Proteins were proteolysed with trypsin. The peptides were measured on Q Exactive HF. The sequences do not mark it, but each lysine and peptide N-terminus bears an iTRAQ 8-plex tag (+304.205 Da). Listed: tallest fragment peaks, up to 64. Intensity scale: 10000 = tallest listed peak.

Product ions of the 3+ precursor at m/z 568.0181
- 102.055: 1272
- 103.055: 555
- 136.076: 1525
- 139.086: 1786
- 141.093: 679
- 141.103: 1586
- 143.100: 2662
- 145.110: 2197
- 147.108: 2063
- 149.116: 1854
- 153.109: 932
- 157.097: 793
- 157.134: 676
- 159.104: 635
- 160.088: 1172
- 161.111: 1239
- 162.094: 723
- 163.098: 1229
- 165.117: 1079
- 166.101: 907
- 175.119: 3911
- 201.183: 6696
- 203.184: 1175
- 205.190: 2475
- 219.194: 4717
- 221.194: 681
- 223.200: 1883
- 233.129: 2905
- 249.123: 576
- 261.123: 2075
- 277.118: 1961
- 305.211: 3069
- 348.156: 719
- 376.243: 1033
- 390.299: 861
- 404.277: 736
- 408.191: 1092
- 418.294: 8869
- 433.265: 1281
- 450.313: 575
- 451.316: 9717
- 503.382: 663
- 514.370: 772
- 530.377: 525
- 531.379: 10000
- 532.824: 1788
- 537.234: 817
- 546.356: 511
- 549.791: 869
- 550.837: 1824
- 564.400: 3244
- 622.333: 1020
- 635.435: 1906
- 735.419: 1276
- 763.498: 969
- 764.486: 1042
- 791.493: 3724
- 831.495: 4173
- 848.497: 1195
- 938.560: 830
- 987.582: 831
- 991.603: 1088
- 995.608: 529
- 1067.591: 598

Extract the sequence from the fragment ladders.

The precursor at m/z 568.0181 with charge 3+ has a neutral mass of 1701.032 Da.

y-ion ladder, read starting at the C-terminus, from H2O plus a proton (19.018):
y1 451.316: +432.298 = K(+304.21)
y2 564.400: +113.084 = L/I
y3 635.435: +71.035 = A
From the last y ion to the intact peptide (MH+): 1066.60 = a stretch that the mass alone does not identify

From the N-terminus, the b series, with one proton (1.007) as its origin:
b1 418.294: +417.287 = L/I with the terminal +304.21
b2 531.379: +113.085 = L/I
b4 791.493: +260.114 = a gap consistent with L/I + M(+15.99), or P + Y
b5 938.560: +147.067 = F

Across the two ladders, b 938.560 to the complement of y 635.435: 129.05 = E

Sequence with mass gaps: LL[260.114 Da]FEALK. Mass does not tell L from I, so L stands for either.

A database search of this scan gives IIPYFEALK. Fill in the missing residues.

- PY: calculated 260.116, observed 260.114
Whole peptide: calculated 1701.033 Da, measured 1701.032.

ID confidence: 0.99
Explained peaks:
- immonium E, 102.055
- immonium Y, 136.076
- intact tag, 305.211
- int(FEA), 348.156
- a(1), 390.299
- int(PYF), 408.191
- b(1), 418.294
- y(1), 451.316
- a(2), 503.382
- b(2), 531.379
- int(PYFE), 537.234
- y(2), 564.400
- y(3), 635.435
- a(4), 763.498
- b(4), 791.493
- b(5), 938.560